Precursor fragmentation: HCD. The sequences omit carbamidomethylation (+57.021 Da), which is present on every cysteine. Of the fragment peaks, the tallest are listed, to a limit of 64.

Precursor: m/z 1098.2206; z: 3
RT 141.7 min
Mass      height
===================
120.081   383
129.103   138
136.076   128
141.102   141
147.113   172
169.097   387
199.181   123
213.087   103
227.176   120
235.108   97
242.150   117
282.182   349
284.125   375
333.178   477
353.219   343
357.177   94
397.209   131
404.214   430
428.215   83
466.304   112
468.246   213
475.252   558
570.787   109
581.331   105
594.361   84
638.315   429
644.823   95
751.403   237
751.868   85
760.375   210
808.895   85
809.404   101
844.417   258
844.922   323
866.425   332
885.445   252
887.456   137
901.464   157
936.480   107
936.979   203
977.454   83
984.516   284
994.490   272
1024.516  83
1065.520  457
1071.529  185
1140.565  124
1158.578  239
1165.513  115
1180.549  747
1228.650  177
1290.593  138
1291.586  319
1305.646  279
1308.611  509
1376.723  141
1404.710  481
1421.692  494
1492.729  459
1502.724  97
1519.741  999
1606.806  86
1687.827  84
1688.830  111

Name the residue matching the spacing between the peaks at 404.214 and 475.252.
Spacing 71.038 -> alanine (A), residue mass 71.037.

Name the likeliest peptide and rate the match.
LLQGSRDDVSSFVDPALALQDAQDLYAAGEK - secure

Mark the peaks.
imm(F) 120.08 | y1-H2O 129.10 | imm(Y) 136.08 | int PA-CO 141.10 | y1 147.11 | int PA 169.10 | a2 199.18 | int DP 213.09 | b2 227.18 | int SF 235.11 | int LQ 242.15 | int PAL 282.18 | int DPA 284.13 | y3 333.18 | int PALA 353.22 | int LQD 357.18 | int DPAL 397.21 | y4 404.21 | int ALQD 428.22 | int PALAL 466.30 | y5 475.25 | b11-H2O 2+ 570.79 | int PALALQ 594.36 | y6 638.32 | y7 751.40 | b14 2+ 760.38 | b15 2+ 808.90 | b15 2+ isotope 809.40 | b16 2+ 844.42 | b16 2+ isotope 844.92 | y8 866.43 | b8 885.45 | y17 2+ 887.46 | b18 2+ 936.48 | b18 2+ isotope 936.98 | y9-NH3 977.45 | b9 984.52 | y9 994.49 | y10 1065.52 | b11-H2O 1140.57 | b11 1158.58 | y11 1180.55 | y12-H2O 1290.59 | y12-NH3 1291.59 | b12 1305.65 | y12 1308.61 | a13 1376.72 | b13 1404.71 | y13 1421.69 | y14 1492.73 | b14-NH3 1502.72 | b14 1519.74 | b16 1687.83 | b16 isotope 1688.83

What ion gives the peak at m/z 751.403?
m/z 751.403 represents y7, namely the last 7 residues (LYAAGEK), charge 1+.